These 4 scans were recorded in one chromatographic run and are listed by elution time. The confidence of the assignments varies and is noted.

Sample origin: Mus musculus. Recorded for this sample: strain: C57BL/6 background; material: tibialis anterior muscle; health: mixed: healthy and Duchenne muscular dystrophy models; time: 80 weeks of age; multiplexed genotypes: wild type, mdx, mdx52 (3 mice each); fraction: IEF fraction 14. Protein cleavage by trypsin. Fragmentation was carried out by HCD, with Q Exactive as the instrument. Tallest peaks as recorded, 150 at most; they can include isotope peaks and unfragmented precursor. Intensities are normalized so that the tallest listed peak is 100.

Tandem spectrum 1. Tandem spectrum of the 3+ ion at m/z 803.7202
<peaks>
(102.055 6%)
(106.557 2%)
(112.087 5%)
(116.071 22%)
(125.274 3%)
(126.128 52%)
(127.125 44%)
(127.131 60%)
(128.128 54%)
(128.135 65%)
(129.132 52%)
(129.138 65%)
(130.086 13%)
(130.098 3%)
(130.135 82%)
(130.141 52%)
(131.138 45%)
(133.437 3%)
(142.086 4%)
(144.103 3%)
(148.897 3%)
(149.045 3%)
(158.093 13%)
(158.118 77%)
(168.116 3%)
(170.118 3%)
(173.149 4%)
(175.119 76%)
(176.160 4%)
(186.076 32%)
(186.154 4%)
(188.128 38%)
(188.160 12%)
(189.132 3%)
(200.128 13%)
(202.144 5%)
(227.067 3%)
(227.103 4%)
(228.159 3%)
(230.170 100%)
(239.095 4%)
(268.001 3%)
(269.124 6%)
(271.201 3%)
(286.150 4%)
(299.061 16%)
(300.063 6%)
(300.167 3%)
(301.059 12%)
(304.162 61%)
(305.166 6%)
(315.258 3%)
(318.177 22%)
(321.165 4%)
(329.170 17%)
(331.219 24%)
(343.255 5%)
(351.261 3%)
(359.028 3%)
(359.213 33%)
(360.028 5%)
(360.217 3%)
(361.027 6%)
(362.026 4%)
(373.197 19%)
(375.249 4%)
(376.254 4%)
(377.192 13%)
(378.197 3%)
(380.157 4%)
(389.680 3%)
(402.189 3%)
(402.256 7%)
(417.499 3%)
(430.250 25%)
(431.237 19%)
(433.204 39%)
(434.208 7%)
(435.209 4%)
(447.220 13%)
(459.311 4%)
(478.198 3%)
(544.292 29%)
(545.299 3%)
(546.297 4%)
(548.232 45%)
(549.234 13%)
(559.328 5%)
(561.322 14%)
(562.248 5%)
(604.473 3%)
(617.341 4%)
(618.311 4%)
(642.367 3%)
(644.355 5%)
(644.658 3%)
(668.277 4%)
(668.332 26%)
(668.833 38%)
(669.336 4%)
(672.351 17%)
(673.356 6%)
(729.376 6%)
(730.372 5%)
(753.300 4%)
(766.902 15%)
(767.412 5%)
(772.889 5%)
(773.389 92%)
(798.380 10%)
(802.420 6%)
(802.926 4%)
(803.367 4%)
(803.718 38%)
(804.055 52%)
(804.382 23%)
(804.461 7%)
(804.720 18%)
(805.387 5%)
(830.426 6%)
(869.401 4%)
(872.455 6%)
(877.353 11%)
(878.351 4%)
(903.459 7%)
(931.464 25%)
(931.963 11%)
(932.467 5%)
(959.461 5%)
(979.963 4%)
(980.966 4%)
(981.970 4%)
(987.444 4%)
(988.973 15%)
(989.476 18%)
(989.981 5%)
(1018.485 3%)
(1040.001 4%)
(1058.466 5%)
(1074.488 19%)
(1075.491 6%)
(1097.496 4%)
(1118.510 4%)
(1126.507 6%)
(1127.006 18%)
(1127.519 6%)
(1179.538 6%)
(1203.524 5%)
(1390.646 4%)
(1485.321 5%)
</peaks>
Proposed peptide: [+229.1629]-EANQGTEDTK[+229.1629]AE[+14.0157]DDEER
Posterior probability: 65%
Competing matches: [+229.1629]-EANQGTEDTK[+229.1629]AED[+14.0157]DEER - 15%
The doubt is over which residue is modified.
Fragment assignments (top candidate): 175.119 (y1) | 304.162 (y2) | 433.204 (y3) | 548.232 (y4) | 877.353 (y7) | 668.332 (y9++) | 869.401 (y13++) | 359.213 (b1) | 430.250 (b2) | 544.292 (b3) | 672.351 (b4) | 729.376 (b5) | 830.426 (b6) | 959.461 (b7) | 1074.488 (b8) | 766.902 (b10++) | 931.464 (b13++) | 988.973 (b14++) | 158.093 (y1-NH3) | 286.150 (y2-H2O) | 979.963 (b14-H2O++) | 331.219 (a1) | 402.256 (a2) | 644.355 (a4) | 802.420 (a6) | 803.718 (precursor+++) | 102.055 (imm(E)) | 112.087 (imm(R-NH3)) | 230.170 (tag ion) | 126.128 (reporter ion) | 127.125 (reporter ion) | 127.131 (reporter ion) | 128.128 (reporter ion) | 128.135 (reporter ion) | 129.132 (reporter ion) | 129.138 (reporter ion) | 130.135 (reporter ion) | 130.141 (reporter ion) | 131.138 (reporter ion) | 305.166 (y2 iso1) | 360.217 (b1 iso1) | 434.208 (y3 iso1) | 435.209 (y3 iso2) | 545.299 (b3 iso1) | 549.234 (y4 iso1) | 668.833 (y9++ iso1) | 669.336 (y9++ iso2) | 673.356 (b4 iso1) | 804.055 (precursor+++ iso1) | 804.382 (precursor+++ iso2) | 804.720 (precursor+++ iso3) | 878.351 (y7 iso1) | 931.963 (b13++ iso1) | 932.467 (b13++ iso2) | 989.476 (b14++ iso1) | 989.981 (b14++ iso2) | 1075.491 (b8 iso1)

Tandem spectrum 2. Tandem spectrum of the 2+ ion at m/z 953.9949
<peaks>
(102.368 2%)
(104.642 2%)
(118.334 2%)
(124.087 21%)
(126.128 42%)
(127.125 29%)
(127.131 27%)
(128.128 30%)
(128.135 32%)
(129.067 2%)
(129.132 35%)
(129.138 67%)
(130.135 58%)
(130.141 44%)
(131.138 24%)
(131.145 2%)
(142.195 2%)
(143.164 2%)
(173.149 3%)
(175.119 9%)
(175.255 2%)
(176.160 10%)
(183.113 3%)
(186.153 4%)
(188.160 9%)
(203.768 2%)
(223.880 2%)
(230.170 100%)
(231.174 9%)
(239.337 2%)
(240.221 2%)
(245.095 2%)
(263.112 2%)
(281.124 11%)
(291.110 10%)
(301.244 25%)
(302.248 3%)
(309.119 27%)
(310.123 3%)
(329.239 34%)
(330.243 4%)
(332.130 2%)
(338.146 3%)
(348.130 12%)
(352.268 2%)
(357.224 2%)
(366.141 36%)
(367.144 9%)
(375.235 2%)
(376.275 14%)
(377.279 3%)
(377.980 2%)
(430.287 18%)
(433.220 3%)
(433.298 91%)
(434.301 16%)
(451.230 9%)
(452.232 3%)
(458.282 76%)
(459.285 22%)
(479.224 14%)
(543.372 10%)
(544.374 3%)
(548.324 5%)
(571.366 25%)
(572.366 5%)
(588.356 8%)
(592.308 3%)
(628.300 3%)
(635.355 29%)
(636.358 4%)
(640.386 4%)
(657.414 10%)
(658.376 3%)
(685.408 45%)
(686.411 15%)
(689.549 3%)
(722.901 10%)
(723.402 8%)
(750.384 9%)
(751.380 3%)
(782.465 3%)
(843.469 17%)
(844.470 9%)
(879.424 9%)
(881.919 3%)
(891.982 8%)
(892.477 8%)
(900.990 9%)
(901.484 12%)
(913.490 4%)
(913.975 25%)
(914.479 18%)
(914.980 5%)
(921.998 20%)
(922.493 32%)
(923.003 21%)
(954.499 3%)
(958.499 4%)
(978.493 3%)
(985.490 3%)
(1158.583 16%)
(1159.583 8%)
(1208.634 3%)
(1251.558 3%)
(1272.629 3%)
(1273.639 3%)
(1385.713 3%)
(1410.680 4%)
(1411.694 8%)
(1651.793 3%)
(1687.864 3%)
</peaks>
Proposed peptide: [+229.1629]-VEINPM[+15.9949]VEDSDGK[+229.1629]
Posterior probability: 99%
Competing matches: none
Theoretical neutral mass: 1905.9759 Da; Precursor error: -0.4 ppm; Share of listed intensity explained: 71%; Cleavages seen: 12 of 12; Cleavage: one end was not made by the enzyme; Residues whose order the peaks leave open: none
Fragment assignments: 376.275 (y1) | 433.298 (y2) | 548.324 (y3) | 635.355 (y4) | 750.384 (y5) | 879.424 (y6) | 978.493 (y7) | 329.239 (b1) | 458.282 (b2) | 571.366 (b3) | 685.408 (b4) | 782.465 (b5) | 1272.629 (b9) | 1158.583 (y9-CH4SO) | 1385.713 (y11-CH4SO) | 1208.634 (b9-CH4SO) | 301.244 (a1) | 430.287 (a2) | 543.372 (a3) | 657.414 (a4) | 921.998 (precursor-CH4SO++) | 245.095 (internal-PM[+15.9949]) | 230.170 (tag ion) | 126.128 (reporter ion) | 127.125 (reporter ion) | 127.131 (reporter ion) | 128.128 (reporter ion) | 128.135 (reporter ion) | 129.132 (reporter ion) | 129.138 (reporter ion) | 130.135 (reporter ion) | 130.141 (reporter ion) | 131.138 (reporter ion) | 131.145 (reporter ion) | 231.174 (tag ion iso1) | 302.248 (a1 iso1) | 330.243 (b1 iso1) | 377.279 (y1 iso1) | 434.301 (y2 iso1) | 459.285 (b2 iso1) | 544.374 (a3 iso1) | 572.366 (b3 iso1) | 636.358 (y4 iso1) | 686.411 (b4 iso1) | 751.380 (y5 iso1) | 922.493 (precursor-CH4SO++ iso1) | 1159.583 (y9-CH4SO iso1) | 1273.639 (b9 iso1)

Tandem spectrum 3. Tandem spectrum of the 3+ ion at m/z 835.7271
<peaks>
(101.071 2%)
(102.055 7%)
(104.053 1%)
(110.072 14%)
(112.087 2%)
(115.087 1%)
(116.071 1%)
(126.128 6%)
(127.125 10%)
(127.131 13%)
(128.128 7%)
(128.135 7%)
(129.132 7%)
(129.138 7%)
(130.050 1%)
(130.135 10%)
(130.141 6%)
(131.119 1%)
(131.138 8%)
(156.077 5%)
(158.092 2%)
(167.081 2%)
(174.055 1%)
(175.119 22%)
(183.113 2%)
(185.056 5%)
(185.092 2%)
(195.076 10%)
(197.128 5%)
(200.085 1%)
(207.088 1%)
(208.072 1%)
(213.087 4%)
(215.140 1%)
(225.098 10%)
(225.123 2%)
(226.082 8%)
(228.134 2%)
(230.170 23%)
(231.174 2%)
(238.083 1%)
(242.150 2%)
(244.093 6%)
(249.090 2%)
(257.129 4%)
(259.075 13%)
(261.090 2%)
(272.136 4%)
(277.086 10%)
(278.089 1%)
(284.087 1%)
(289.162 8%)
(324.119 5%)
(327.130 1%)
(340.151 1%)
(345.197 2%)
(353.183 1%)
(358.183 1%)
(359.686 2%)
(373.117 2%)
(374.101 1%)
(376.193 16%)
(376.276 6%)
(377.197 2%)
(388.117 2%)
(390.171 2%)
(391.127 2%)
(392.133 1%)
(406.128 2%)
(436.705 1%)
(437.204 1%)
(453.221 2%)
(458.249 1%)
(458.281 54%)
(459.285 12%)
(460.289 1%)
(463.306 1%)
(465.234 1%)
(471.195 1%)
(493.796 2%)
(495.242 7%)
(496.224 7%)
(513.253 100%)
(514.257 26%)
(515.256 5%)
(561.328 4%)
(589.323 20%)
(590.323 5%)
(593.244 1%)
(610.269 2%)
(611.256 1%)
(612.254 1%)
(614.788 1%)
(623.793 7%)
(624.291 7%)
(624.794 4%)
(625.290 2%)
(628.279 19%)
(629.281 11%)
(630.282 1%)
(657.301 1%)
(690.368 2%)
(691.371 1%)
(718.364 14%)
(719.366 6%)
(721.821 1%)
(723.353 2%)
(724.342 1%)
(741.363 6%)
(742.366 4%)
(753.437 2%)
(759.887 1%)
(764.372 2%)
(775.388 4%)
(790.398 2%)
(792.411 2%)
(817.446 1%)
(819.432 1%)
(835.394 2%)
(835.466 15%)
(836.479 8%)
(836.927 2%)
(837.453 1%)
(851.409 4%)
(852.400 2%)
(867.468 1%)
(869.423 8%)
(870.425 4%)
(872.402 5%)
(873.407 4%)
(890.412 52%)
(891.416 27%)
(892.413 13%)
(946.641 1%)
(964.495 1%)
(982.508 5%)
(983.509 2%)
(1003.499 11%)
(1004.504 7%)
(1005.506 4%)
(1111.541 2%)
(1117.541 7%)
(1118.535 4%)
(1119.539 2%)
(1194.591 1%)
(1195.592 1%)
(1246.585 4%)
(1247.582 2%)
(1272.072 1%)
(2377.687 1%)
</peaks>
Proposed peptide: [+229.1629]-K[+100.0160]MEGDLNEM[+15.9949]EIQLN[+0.9840]HSNR as its M+1 isotope
Posterior probability: 90%
Competing matches: none
Theoretical neutral mass: 2503.1522 Da; Share of listed intensity explained: 87%; Cleavages seen: 17 of 17; Residues whose order the peaks leave open: none
Fragment assignments: 175.119 (y1) | 289.162 (y2) | 376.193 (y3) | 513.253 (y4) | 257.129 (y4++) | 628.279 (y5) | 741.363 (y6) | 869.423 (y7) | 982.508 (y8) | 1111.541 (y9) | 458.281 (b1) | 589.323 (b2) | 718.364 (b3) | 359.686 (b3++) | 775.388 (b4) | 890.412 (b5) | 1003.499 (b6) | 1117.541 (b7) | 1246.585 (b8) | 623.793 (b8++) | 158.092 (y1-NH3) | 272.136 (y2-NH3) | 358.183 (y3-H2O) | 495.242 (y4-H2O) | 496.224 (y4-NH3) | 610.269 (y5-H2O) | 611.256 (y5-NH3) | 723.353 (y6-H2O) | 724.342 (y6-NH3) | 851.409 (y7-H2O) | 852.400 (y7-NH3) | 964.495 (y8-H2O) | 1194.591 (y10-CH4SO) | 872.402 (b5-H2O) | 436.705 (b5-H2O++) | 614.788 (b8-H2O++) | 561.328 (a2) | 690.368 (a3) | 835.394 (precursor+++) | 207.088 (internal-HS-H2O) | 225.098 (internal-HS) | 226.082 (internal-NE-H2O) | 228.134 (internal-LN) | 242.150 (internal-IQ) | 244.093 (internal-NE) | 249.090 (internal-EM[+15.9949]-CO) | 259.075 (internal-EM[+15.9949]-H2O) | 261.090 (internal-ME) | 277.086 (internal-EM[+15.9949]) | 373.117 (internal-NEM[+15.9949]-H2O) | 388.117 (internal-EM[+15.9949]E-H2O) | 390.171 (internal-M[+15.9949]EI) | 391.127 (internal-NEM[+15.9949]) | 406.128 (internal-EM[+15.9949]E) | 101.071 (imm(Q)) | 102.055 (imm(E)) | 104.053 (imm(M)) | 110.072 (imm(H)) | 112.087 (imm(R-NH3)) | 230.170 (tag ion) | 126.128 (reporter ion) | 127.125 (reporter ion) | 127.131 (reporter ion) | 128.128 (reporter ion) | 128.135 (reporter ion) | 129.132 (reporter ion) | 129.138 (reporter ion) | 130.135 (reporter ion) | 130.141 (reporter ion) | 131.138 (reporter ion) | 231.174 (tag ion iso1) | 278.089 (internal-EM[+15.9949] iso1) | 377.197 (y3 iso1) | 437.204 (b5-H2O++ iso1) | 459.285 (b1 iso1) | 460.289 (b1 iso2) | 514.257 (y4 iso1) | 515.256 (y4 iso2) | 590.323 (b2 iso1) | 612.254 (y5-NH3 iso1) | 624.291 (b8++ iso1) | 624.794 (b8++ iso2) | 625.290 (b8++ iso3) | 629.281 (y5 iso1) | 630.282 (y5 iso2) | 691.371 (a3 iso1) | 719.366 (b3 iso1) | 742.366 (y6 iso1) | 870.425 (y7 iso1) | 873.407 (b5-H2O iso1) | 891.416 (b5 iso1) | 892.413 (b5 iso2) | 983.509 (y8 iso1) | 1004.504 (b6 iso1) | 1005.506 (b6 iso2) | 1118.535 (b7 iso1) | 1119.539 (b7 iso2) | 1195.592 (y10-CH4SO iso1) | 1247.582 (b8 iso1)

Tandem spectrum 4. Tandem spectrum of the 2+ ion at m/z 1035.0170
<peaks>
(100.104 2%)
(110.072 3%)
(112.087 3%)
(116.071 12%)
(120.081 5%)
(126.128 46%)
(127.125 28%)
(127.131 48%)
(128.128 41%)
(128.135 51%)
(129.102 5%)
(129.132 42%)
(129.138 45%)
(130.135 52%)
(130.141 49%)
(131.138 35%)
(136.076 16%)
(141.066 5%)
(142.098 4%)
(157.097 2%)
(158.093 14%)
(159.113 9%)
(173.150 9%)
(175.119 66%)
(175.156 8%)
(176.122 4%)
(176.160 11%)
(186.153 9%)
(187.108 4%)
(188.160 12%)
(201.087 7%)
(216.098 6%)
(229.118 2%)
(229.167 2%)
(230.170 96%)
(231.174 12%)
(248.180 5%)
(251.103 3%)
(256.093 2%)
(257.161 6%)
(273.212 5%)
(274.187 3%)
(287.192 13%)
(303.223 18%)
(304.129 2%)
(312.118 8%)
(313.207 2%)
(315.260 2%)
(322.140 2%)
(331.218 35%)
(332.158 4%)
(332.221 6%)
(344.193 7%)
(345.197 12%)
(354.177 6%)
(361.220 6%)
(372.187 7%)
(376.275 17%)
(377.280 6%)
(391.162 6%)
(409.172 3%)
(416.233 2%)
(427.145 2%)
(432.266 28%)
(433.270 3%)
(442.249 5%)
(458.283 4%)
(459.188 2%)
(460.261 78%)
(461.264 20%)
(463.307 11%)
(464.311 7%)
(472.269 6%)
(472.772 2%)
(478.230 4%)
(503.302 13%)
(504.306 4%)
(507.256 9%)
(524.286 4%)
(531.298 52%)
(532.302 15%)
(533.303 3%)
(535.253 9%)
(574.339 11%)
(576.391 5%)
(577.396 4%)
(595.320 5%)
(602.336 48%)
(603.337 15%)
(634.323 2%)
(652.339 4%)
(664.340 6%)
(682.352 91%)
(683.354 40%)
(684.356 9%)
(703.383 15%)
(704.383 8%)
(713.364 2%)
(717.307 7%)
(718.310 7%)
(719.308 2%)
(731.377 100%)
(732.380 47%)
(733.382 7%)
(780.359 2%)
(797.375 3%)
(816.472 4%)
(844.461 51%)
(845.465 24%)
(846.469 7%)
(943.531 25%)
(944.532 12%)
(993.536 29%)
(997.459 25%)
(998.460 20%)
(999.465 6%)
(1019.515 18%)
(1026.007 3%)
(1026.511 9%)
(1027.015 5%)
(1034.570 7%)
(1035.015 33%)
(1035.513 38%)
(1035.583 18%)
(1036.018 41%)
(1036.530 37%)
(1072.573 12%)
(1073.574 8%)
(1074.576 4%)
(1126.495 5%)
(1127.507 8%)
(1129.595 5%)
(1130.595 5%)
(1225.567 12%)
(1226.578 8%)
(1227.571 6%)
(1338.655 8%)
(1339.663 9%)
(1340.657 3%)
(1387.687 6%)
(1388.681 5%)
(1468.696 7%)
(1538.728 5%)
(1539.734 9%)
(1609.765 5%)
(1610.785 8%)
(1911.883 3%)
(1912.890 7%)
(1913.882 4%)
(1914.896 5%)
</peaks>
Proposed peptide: [+229.1629]-TEAAEIVEGE[+14.0157]DSAYSVR
Posterior probability: 90%
Competing matches: none
Theoretical neutral mass: 2068.0163 Da; Precursor error: +1.5 ppm; Share of listed intensity explained: 81%; Cleavages seen: 16 of 16; Residues whose order the peaks leave open: none
Fragment assignments: 175.119 (y1) | 274.187 (y2) | 361.220 (y3) | 524.286 (y4) | 595.320 (y5) | 682.352 (y6) | 797.375 (y7) | 997.459 (y9) | 1126.495 (y10) | 1225.567 (y11) | 1338.655 (y12) | 1538.728 (y14) | 1609.765 (y15) | 331.218 (b1) | 460.261 (b2) | 531.298 (b3) | 602.336 (b4) | 731.377 (b5) | 844.461 (b6) | 943.531 (b7) | 1072.573 (b8) | 1129.595 (b9) | 1387.687 (b11) | 158.093 (y1-NH3) | 257.161 (y2-NH3) | 344.193 (y3-NH3) | 507.256 (y4-NH3) | 664.340 (y6-H2O) | 780.359 (y7-NH3) | 442.249 (b2-H2O) | 713.364 (b5-H2O) | 303.223 (a1) | 432.266 (a2) | 503.302 (a3) | 574.339 (a4) | 703.383 (a5) | 816.472 (a6) | 1026.007 (precursor-H2O++) | 1026.511 (precursor-NH3++) | 1035.015 (precursor++) | 159.113 (internal-SV-CO) | 187.108 (internal-SV) | 201.087 (internal-EA) | 229.118 (internal-VE) | 251.103 (internal-YS) | 304.129 (internal-SAY-H2O) | 322.140 (internal-SAY) | 409.172 (internal-SAYS) | 112.087 (imm(R-NH3)) | 136.076 (imm(Y)) | 230.170 (tag ion) | 126.128 (reporter ion) | 127.125 (reporter ion) | 127.131 (reporter ion) | 128.128 (reporter ion) | 128.135 (reporter ion) | 129.132 (reporter ion) | 129.138 (reporter ion) | 130.135 (reporter ion) | 130.141 (reporter ion) | 131.138 (reporter ion) | 176.122 (y1 iso1) | 231.174 (tag ion iso1) | 332.221 (b1 iso1) | 433.270 (a2 iso1) | 461.264 (b2 iso1) | 504.306 (a3 iso1) | 532.302 (b3 iso1) | 533.303 (b3 iso2) | 603.337 (b4 iso1) | 683.354 (y6 iso1) | 684.356 (y6 iso2) | 704.383 (a5 iso1) | 732.380 (b5 iso1) | 733.382 (b5 iso2) | 845.465 (b6 iso1) | 846.469 (b6 iso2) | 944.532 (b7 iso1) | 998.460 (y9 iso1) | 999.465 (y9 iso2) | 1027.015 (precursor-NH3++ iso1) | 1035.513 (precursor++ iso1) | 1036.018 (precursor++ iso2) | 1073.574 (b8 iso1) | 1074.576 (b8 iso2) | 1130.595 (b9 iso1) | 1226.578 (y11 iso1) | 1227.571 (y11 iso2) | 1339.663 (y12 iso1) | 1340.657 (y12 iso2) | 1388.681 (b11 iso1)